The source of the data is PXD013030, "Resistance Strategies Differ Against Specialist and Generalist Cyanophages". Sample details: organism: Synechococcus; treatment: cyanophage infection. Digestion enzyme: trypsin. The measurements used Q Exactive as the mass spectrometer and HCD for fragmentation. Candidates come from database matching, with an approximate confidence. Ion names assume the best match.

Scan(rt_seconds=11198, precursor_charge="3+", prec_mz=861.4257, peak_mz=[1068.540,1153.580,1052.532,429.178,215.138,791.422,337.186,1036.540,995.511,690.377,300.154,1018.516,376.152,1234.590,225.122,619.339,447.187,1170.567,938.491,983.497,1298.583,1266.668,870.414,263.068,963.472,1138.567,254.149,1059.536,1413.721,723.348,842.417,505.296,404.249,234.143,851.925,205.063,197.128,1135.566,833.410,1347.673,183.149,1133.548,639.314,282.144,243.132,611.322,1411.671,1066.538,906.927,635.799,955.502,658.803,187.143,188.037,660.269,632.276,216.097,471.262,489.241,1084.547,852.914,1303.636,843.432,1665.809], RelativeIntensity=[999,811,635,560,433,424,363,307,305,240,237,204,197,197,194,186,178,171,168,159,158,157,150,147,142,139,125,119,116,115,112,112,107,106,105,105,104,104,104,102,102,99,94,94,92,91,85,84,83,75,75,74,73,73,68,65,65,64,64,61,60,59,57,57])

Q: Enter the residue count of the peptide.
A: It has 24 residues.

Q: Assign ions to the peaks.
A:
205.063,int(GM(ox))
215.138,a2
216.097,int(NT)
225.122,b2-H2O
234.143,y2
243.132,b2
282.144,b3-H2O
300.154,b3
404.249,y4
429.178,b4-H2O
447.187,b4
471.262,int(M(ox)PII)
505.296,y5
619.339,y6
639.314,b6-H2O
658.803,b11^2+
690.377,y7
723.348,int(PIIM(ox)HD)
791.422,y8
833.410,y16^2+
906.927,y17^2+
938.491,y9
963.472,y18^2+
995.511,y10
1036.540,y20-CH4SO^2+
1052.532,y11
1059.536,y20-H2O^2+
1068.540,y20^2+
1133.548,y21-NH3^2+
1135.566,y12-H2O
1138.567,y22-CH4SO^2+
1153.580,y12
1170.567,y22^2+
1266.668,y13
1298.583,b11-H2O
1411.671,b12-H2O
1413.721,y14
1665.809,y16

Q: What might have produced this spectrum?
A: ELGM(ox)PIIM(ox)HDFITGGFTANTGLSK
Conf.: 99%

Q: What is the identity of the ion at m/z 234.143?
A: m/z 234.143: y2, the last 2 residues (SK), charge 1+.

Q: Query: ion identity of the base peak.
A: Peak m/z 1068.540 -> y20^2+: the last 20 residues (PIIMHDFITGGFTANTGLSK), charge 2+.

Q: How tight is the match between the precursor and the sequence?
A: A theoretical m/z of 861.4258 puts the error at -0.1 ppm.

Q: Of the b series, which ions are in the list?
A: b2, b3, b4 and b11.